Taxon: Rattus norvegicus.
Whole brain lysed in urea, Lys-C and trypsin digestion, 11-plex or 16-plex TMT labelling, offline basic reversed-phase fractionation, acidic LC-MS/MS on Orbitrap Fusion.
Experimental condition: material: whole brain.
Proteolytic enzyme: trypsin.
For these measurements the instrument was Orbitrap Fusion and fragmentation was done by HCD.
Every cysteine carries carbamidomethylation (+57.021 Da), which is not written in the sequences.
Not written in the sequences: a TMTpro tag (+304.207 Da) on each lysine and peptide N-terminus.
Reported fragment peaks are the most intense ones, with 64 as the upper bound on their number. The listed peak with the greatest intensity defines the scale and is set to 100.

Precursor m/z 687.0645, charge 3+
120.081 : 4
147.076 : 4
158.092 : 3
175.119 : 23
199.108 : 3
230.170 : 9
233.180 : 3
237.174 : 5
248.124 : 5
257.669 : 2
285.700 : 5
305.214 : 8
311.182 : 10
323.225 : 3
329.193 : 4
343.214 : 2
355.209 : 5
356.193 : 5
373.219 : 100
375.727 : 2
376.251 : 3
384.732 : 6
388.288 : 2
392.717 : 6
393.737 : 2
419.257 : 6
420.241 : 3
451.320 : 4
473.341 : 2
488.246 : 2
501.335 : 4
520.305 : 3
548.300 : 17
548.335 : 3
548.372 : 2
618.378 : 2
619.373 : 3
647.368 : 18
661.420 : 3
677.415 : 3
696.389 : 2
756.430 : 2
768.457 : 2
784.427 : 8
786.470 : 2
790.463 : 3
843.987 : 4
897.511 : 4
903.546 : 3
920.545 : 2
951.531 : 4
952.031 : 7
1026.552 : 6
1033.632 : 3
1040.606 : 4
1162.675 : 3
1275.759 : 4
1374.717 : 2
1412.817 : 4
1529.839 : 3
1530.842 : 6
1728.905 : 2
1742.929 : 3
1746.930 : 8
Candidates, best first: {"NEVHLEIKDPTR": "99%"}
Modifications: only the fixed ones
Calculated monoisotopic mass: 2058.1719 Da
Error: -0.1 ppm
Share of listed intensity explained: 65%
Cleavages seen: 10 of 11
Measured neutral mass: 2058.172 Da
Order not fixed by the main ion series: P10-T11
Peaks accounted for: 158.092 is y1-NH3 | 175.119 is y1 | 199.108 is int(PT) | 305.214 is cleaved tag | 355.209 is y3-H2O | 356.193 is y3-NH3 | 373.219 is y3 | 392.717 is b4^2 | 419.257 is b1 | 488.246 is y4 | 520.305 is a2 | 548.300 is b2 | 548.335 is int(KD) | 619.373 is a3 | 647.368 is b3 | 661.420 is int(IKD) | 756.430 is a4 | 784.427 is b4 | 786.470 is b8^2 | 790.463 is int(EIKD) | 843.987 is b9^2 | 897.511 is b5 | 920.545 is y5 | 1026.552 is b6 | 1033.632 is y6 | 1162.675 is y7 | 1275.759 is y8 | 1412.817 is y9